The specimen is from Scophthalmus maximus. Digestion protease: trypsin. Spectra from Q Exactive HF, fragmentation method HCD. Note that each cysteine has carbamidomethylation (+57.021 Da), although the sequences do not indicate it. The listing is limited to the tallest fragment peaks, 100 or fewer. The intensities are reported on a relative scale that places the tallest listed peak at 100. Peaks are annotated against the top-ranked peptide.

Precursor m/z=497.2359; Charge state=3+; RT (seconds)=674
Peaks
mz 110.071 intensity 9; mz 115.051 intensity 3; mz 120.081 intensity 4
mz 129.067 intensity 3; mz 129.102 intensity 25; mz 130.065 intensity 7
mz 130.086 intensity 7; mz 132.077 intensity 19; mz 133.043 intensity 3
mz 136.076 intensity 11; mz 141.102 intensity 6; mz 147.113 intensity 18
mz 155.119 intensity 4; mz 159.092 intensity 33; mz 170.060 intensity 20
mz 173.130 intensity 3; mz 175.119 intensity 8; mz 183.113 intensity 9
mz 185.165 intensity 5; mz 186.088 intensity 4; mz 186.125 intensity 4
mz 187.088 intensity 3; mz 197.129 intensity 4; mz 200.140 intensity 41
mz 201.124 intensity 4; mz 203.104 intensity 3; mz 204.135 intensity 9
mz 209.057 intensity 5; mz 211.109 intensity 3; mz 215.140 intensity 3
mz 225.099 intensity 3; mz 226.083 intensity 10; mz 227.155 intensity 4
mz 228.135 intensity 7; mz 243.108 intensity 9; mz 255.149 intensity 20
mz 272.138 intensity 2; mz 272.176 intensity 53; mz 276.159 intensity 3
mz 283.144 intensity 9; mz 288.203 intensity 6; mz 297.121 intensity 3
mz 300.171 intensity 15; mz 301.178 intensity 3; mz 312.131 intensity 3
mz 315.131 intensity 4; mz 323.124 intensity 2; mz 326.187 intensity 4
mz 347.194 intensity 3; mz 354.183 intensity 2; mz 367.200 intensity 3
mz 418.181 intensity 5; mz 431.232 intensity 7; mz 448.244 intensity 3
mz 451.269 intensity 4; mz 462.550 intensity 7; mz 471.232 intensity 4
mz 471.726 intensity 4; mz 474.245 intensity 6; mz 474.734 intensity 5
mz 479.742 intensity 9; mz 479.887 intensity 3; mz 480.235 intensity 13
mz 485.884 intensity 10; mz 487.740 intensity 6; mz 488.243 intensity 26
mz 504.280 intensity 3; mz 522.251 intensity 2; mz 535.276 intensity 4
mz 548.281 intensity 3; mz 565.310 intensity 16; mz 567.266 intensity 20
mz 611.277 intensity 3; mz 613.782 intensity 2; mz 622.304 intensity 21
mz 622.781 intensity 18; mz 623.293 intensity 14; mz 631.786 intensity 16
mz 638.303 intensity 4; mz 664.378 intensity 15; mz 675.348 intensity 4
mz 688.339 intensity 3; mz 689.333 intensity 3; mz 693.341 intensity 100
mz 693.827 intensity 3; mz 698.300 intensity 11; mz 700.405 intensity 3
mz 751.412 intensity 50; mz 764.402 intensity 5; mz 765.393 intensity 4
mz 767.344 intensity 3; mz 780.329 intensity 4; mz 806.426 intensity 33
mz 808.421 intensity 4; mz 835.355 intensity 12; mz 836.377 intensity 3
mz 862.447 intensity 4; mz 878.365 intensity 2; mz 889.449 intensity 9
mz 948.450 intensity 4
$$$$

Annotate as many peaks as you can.
147.113 is y1+; 204.135 is y2+; 367.200 is y3+; 611.277 is y5+; 698.300 is y6+; 835.355 is y7+; 418.181 is y7++; 948.450 is y8+; 567.266 is y10++; 631.786 is y11++; 688.339 is y12++; 228.135 is b2+; 129.102 is y1-H2O+; 130.086 is y1-NH3+; 186.125 is y2-H2O+; 622.781 is y11-H2O++; 211.109 is b2-NH3+; 638.303 is b6-NH3+; 200.140 is a2+; 297.121 is internal-EGQ-H2O; 315.131 is internal-EGQ; 110.071 is immonium H; 136.076 is immonium Y

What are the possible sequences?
{"NLEGQLHSDEYGK": 0.99}
Further peaks fit a co-eluting peptide: NQSVNYLR [z=2] - 175.119 is y1+; 243.108 is b2+; 288.203 is y2+; 451.269 is y3+; 565.310 is y4+; 664.378 is y5+; 751.412 is y6+